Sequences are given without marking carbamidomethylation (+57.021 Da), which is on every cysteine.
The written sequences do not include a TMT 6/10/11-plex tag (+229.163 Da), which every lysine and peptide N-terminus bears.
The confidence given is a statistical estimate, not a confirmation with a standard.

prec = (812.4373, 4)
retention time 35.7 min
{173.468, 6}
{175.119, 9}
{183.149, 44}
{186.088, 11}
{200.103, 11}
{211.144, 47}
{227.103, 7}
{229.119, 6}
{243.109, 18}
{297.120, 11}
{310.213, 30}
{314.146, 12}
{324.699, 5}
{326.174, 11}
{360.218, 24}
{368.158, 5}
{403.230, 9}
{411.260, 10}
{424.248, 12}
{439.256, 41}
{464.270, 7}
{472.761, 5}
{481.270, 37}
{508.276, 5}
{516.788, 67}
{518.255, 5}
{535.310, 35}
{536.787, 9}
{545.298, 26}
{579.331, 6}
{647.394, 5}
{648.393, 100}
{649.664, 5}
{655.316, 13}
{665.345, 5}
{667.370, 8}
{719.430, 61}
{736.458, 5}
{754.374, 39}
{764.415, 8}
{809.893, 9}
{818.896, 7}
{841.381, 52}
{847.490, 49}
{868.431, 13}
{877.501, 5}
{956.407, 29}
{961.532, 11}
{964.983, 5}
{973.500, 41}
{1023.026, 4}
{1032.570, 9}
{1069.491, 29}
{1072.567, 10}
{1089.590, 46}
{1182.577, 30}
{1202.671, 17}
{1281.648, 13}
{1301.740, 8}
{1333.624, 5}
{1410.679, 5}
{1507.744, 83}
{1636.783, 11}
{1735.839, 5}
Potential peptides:
  YAAIAQNAGLVPIVEPEVLLDGEHDIDR (confidence 99%)
Molecular formula: C142[13C]4H233N36[15N]O46
Error: +2.0 ppm
Matched intensity: 79%
From protein: Fructose-bisphosphate aldolase 1, chloroplastic (ALDCHL, Q42690)
Taxon: Chlamydomonas reinhardtii
Interpreted peaks: y1+ at 175.119, y3+ at 403.230, y4+ at 518.255, y5+ at 655.316, y7+ at 841.381, y8+ at 956.407, y9+ at 1069.491, y10+ at 1182.577, y11+ at 1281.648, y12+ at 1410.679, y13+ at 1507.744, y13++ at 754.374, y14+ at 1636.783, y14++ at 818.896, y15+ at 1735.839, y15++ at 868.431, y17++ at 973.500, y18++ at 1023.026, b2+ at 464.270, b3+ at 535.310, b4+ at 648.393, b5+ at 719.430, b6+ at 847.490, b7+ at 961.532, b8+ at 1032.570, b9+ at 1089.590, b10+ at 1202.671, b11+ at 1301.740, y14-H2O++ at 809.893, y17-NH3++ at 964.983, b9-NH3+ at 1072.567, int(PI-CO) at 183.149, int(NA) at 186.088, int(AQ) at 200.103, int(PI) at 211.144, int(EP) at 227.103, int(VE) at 229.119, int(QN) at 243.109, int(LVP) at 310.213, int(AQN) at 314.146, int(VEP) at 326.174, int(PIVE) at 439.256, int(PEVLLD) at 667.370

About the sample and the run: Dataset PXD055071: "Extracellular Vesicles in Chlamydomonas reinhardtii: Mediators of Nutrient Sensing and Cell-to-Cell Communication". Sample source (organism): Chlamydomonas reinhardtii. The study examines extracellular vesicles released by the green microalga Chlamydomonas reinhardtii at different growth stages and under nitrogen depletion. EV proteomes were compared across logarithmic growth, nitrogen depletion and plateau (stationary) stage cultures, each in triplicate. Sample conditions: material: extracellular vesicles from culture medium. Cleavage enzyme: trypsin. Which instrument and fragmentation? Orbitrap Fusion and HCD.